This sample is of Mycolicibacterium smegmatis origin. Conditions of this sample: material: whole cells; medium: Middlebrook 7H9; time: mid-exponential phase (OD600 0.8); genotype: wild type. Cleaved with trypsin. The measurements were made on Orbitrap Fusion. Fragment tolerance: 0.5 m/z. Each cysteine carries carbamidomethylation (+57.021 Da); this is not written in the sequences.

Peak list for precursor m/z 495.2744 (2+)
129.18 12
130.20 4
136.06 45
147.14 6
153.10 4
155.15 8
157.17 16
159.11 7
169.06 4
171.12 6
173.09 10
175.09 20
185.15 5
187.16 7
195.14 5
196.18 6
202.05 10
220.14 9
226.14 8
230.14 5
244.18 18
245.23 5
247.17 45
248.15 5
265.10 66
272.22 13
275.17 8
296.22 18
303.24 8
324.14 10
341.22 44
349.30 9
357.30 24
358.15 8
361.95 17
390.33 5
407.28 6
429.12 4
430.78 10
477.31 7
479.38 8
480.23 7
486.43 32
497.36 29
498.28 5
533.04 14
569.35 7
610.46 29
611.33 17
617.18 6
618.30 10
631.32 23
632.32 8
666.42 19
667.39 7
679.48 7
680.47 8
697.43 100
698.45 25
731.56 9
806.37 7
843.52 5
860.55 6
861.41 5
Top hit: EYSLRPPK
Probability correct: 99%
Formula: C45H72N12O13
Mass error: +0.1 ppm
Share of listed intensity explained: 53%
Bonds covered: 7 of 7
Source protein: Proteasome-associated ATPase (mpa, A0QZ54)
Position in protein: 284-291
Taxon: Mycolicibacterium smegmatis
Residues the ladder does not order: none
Fragment assignments: 129.18 is y1-H2O; 136.06 is imm(Y); 147.14 is y1; 226.14 is y2-H2O; 244.18 is y2; 265.10 is a2; 275.17 is b2-H2O; 324.14 is y3-NH3; 341.22 is y3; 349.30 is y6 2+; 430.78 is y7 2+; 486.43 is p-H2O 2+; 497.36 is y4; 498.28 is y4 iso1; 610.46 is y5; 631.32 is b5-H2O; 679.48 is y6-H2O; 697.43 is y6; 698.45 is y6 iso1; 860.55 is y7